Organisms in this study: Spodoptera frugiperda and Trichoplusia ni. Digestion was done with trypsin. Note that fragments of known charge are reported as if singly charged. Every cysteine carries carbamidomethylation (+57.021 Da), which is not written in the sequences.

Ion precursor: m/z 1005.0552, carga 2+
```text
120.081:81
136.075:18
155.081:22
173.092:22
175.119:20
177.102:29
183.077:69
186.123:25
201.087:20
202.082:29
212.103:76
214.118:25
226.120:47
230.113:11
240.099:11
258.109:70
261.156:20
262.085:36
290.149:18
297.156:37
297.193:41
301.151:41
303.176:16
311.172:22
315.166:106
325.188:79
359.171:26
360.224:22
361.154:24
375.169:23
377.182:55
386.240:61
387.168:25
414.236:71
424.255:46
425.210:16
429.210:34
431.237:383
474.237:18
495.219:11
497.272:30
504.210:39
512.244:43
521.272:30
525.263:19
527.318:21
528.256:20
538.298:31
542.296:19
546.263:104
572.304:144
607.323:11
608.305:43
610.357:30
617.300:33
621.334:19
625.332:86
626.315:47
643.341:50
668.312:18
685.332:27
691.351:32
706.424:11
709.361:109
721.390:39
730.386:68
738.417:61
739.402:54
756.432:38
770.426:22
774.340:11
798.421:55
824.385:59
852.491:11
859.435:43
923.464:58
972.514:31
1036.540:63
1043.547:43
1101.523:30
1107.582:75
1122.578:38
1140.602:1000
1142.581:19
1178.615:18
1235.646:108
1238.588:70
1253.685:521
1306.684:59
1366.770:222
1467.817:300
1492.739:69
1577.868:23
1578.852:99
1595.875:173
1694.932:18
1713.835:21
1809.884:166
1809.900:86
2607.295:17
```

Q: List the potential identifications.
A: ISNVQTIIPALELAN[Deamidated]QQR (confidence 0.98)

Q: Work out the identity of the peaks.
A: y(1) at 175.12 | internal NV-28 at 186.12 | internal SN at 202.08 | internal QT-18 at 212.10 | internal NV at 214.12 | internal QT at 230.11 | b(3)-18 at 297.16 | internal SNV at 301.15 | y(2) at 303.18 | b(3) at 315.17 | a(4) at 386.24 | b(4) at 414.24 | internal SNVQ at 429.21 | y(3) at 431.24 | b(5)-17 at 525.26 | y(4)-18 at 528.26 | b(5) at 542.30 | y(4) at 546.26 | y(5) at 617.30 | b(6)-18 at 625.33 | b(6)-17 at 626.32 | b(6) at 643.34 | y(6) at 730.39 | b(7)-18 at 738.42 | b(7)-17 at 739.40 | b(7) at 756.43 | b(8)-17 at 852.49 | y(7) at 859.44 | y(8) at 972.51 | y(9) at 1043.55 | y(10) at 1140.60 | y(11) at 1253.69 | y(12) at 1366.77 | y(13) at 1467.82 | y(14)-18 at 1577.87 | y(14) at 1595.88 | y(15) at 1694.93

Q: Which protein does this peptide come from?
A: Heat shock protein 60 (Hsp60, A0A2H1WYZ7, Spodoptera frugiperda), residues 249 to 266 (not unique: other genes encoding it, 1).

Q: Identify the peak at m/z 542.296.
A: m/z 542.296 is b(5): the first 5 residues (ISNVQ), charge 1+.